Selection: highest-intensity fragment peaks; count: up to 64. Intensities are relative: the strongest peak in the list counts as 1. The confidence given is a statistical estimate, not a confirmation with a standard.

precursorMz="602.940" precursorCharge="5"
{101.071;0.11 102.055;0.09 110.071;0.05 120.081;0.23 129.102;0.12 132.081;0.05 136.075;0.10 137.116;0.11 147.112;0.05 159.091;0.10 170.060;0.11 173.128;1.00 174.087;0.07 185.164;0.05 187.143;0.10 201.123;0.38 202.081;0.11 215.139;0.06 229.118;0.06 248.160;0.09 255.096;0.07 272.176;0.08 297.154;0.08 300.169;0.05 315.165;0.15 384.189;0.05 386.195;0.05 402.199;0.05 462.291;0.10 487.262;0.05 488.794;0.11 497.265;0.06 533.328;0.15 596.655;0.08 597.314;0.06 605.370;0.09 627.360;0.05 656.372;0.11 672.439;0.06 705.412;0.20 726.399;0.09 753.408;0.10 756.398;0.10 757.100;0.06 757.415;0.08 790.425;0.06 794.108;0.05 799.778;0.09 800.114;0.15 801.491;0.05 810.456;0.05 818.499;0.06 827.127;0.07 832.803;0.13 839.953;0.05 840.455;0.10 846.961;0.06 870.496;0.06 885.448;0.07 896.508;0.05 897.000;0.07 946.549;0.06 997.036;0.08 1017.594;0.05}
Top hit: TVNSIVEFFRPPKEVHLAQLTAATLTK
How sure: 99%
PTMs: none; Theoretical neutral mass: 3009.6651 Da; Explained intensity: 62%; Backbone bonds with an ion: 14 of 26; Species: Homo sapiens; Measured neutral mass: 3009.664 Da; Order not shown by the fragments: T1-V2, E7-R10, P11-L17, T21-A22, T24-L25
Ion assignments: y1 = 147.112 | y2 = 248.160 | y4 = 462.291 | y5 = 533.328 | y7 = 705.412 | y8 = 818.499 | y9 = 946.549 | y10 = 1017.594 | y21(3+) = 799.778 | y22(3+) = 832.803 | y23(3+) = 870.496 | b2 = 201.123 | b3 = 315.165 | b4 = 402.199 | b10(2+) = 597.314 | y1-H2O = 129.102 | b3-H2O = 297.154 | b4-H2O = 384.189 | b5-H2O = 497.265 | a2 = 173.128 | int(NS-CO) = 174.087 | int(LT-CO) = 187.143 | int(NS) = 202.081 | int(LT) = 215.139 | int(VE) = 229.118 | imm(Q) = 101.071 | imm(E) = 102.055 | imm(H) = 110.071 | imm(F) = 120.081 | y21(3+) iso1 = 800.114

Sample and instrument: Source species: Homo sapiens. Sample conditions: extract: whole proteome; method: triplex SILAC (light/medium/heavy), basic reversed-phase fractionation, Q Exactive; silac mix: light lenalidomide 1 uM, medium lenalidomide 10 uM, heavy DMSO; fraction: 12. Proteins were subjected to digestion with trypsin. Frag. method: HCD.